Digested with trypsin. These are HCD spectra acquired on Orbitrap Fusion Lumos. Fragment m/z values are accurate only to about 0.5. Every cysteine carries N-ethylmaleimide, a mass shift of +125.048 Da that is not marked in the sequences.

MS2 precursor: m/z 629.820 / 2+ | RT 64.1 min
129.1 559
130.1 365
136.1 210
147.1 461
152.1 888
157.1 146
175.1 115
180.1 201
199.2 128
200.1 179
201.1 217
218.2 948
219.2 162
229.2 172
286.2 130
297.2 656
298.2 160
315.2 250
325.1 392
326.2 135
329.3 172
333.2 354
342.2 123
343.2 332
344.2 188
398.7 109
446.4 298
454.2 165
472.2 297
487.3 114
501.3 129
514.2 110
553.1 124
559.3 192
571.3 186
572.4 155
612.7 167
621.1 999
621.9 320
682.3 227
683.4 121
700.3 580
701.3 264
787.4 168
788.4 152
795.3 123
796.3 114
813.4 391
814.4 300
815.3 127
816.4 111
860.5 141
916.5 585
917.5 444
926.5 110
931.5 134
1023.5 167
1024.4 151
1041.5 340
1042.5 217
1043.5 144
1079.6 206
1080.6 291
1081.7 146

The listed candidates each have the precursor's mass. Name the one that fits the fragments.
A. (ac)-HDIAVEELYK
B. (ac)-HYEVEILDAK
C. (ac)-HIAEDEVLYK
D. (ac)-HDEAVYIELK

B; (ac)-HYEVEILDAK.

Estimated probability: 85%
Annotated peaks:
129.1,y1-H2O
136.1,Imm-Y
147.1,y1
152.1,a1
180.1,b1
200.1,y2-H2O
201.1,y2-NH3
218.2,y2
315.2,a2 or y3-H2O
325.1,b2-H2O
333.2,y3
343.2,b2
446.4,y4
454.2,b3-H2O
472.2,b3
559.3,y5
571.3,b4
621.1,p-H2O 2+
682.3,b5-H2O
683.4,b5-H2O 13C
700.3,b5
701.3,b5 13C
787.4,y7
795.3,b6-H2O
813.4,b6
916.5,y8
926.5,b7
1023.5,b8-H2O
1041.5,b8
1042.5,b8 13C
1079.6,y9